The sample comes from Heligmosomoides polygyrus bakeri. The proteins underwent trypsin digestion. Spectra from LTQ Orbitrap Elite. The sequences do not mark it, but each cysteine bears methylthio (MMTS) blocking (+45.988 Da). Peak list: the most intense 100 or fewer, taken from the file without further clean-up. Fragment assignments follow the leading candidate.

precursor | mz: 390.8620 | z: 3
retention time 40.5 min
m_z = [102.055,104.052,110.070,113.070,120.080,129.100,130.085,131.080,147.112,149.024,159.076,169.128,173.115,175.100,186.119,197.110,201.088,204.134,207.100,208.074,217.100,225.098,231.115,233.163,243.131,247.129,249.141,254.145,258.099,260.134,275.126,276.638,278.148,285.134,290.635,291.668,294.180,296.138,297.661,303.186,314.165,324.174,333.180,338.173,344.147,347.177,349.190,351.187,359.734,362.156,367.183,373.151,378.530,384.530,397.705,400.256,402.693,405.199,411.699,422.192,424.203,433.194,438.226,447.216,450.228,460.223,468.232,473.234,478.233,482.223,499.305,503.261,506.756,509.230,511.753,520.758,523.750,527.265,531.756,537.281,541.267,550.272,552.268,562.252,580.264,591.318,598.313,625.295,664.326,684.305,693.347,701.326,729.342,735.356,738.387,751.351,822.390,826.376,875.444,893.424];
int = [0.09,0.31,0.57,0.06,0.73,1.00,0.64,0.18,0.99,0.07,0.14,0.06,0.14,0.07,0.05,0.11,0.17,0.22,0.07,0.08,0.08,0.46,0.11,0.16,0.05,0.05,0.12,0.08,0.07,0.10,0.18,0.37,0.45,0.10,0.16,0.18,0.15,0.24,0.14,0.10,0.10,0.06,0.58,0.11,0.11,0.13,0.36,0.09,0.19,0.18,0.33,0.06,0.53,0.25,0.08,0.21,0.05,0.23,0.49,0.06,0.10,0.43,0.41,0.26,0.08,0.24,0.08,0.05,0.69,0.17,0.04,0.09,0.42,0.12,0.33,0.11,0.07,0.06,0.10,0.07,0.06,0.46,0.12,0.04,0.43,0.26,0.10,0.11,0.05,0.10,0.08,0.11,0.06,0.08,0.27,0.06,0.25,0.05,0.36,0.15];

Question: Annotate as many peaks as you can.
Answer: 102.055 (immonium E), 104.052 (immonium M), 110.070 (immonium H), 120.080 (immonium F), 129.100 (y1-H2O), 130.085 (y1-NH3), 131.080 (a2), 147.112 (y1), 159.076 (b2), 175.100 (y3++), 201.088 (internal-EA), 217.100 (b4++), 225.098 (internal-SH), 247.129 (internal-HH-CO), 275.126 (internal-HH), 285.134 (internal-HF), 290.635 (b5++), 296.138 (b3), 338.173 (b6-H2O++), 344.147 (internal-SHH-H2O), 347.177 (b6++), 349.190 (y3), 362.156 (internal-SHH), 367.183 (y9+++), 402.693 (b7-H2O++), 405.199 (a4), 411.699 (b7++), 422.192 (internal-HHF), 433.194 (b4), 438.226 (y7++), 447.216 (b8++), 460.223 (y4-H2O), 478.233 (y4), 506.756 (y8++), 527.265 (internal-HFIE), 541.267 (y9-H2O++), 550.272 (y9++), 552.268 (a5), 562.252 (b5-H2O), 580.264 (b5), 591.318 (y5), 693.347 (b6), 738.387 (y6), 822.390 (b7), 875.444 (y7), 893.424 (b8)

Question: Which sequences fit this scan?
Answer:
  ASHHFIEAMK [99%]